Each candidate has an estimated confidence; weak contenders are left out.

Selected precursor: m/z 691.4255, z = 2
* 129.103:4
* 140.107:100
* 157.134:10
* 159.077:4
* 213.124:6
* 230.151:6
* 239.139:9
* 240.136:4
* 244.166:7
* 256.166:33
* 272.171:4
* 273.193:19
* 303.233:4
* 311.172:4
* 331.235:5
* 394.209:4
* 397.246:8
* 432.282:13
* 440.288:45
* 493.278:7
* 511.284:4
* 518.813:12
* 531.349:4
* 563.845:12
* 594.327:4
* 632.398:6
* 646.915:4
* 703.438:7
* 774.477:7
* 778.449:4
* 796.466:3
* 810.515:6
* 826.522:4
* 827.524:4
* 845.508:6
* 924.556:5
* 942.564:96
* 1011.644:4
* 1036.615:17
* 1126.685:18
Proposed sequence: AK[Propionyl]LANPSIVTK[Propionyl]K
Conf.: very low, 35%
Explained peaks:
129.103	y1-H2O
239.139	b2-NH3
256.166	b2
331.235	y2
397.246	internal PSIV
432.282	y3
440.288	b4
531.349	y4
563.845	y10^2
810.515	y7-H2O
924.556	y8-H2O
942.564	y8
1126.685	y10

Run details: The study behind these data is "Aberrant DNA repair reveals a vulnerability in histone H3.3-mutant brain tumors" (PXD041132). Organism: Homo sapiens. Sample details: run type: blank. Cleavage enzyme: trypsin. The instrument in this experiment was Q Exactive HF; ions were fragmented by HCD.